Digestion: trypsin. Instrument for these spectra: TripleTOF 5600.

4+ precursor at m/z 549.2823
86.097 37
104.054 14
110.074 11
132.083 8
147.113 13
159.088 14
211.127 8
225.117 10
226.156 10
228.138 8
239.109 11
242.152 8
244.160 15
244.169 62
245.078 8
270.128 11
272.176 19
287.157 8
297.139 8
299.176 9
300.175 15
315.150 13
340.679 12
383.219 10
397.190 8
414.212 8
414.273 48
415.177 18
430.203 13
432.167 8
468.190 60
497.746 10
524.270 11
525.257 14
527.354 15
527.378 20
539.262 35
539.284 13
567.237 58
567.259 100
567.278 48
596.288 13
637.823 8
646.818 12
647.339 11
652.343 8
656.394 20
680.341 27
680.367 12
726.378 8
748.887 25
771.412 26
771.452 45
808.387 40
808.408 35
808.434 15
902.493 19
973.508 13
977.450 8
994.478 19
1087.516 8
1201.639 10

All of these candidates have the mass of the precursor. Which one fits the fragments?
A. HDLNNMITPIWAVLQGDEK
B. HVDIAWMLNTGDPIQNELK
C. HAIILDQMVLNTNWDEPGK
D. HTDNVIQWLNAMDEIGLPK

Answer: D (HTDNVIQWLNAMDEIGLPK). Matched b and y ions: 1 for A, 1 for B, 1 for C and 14 for D.

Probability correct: 99%
Explained peaks: 147.11 (y1), 244.17 (y2), 414.27 (y4), 527.35 (y5), 656.39 (y6), 771.41 (y7), 973.51 (y9), 468.19 (b4), 567.26 (b5), 680.34 (b6), 808.39 (b7), 994.48 (b8), 497.75 (b8^2), 646.82 (b11^2), 226.16 (y2-H2O), 748.89 (y13-H2O^2), 977.45 (b8-NH3), 637.82 (b11-H2O^2), 539.26 (a5), 652.34 (a6), 242.15 (internal IQ), 245.08 (internal DE), 414.21 (internal WLN), 86.10 (imm(L/I)), 104.05 (imm(M)), 110.07 (imm(H))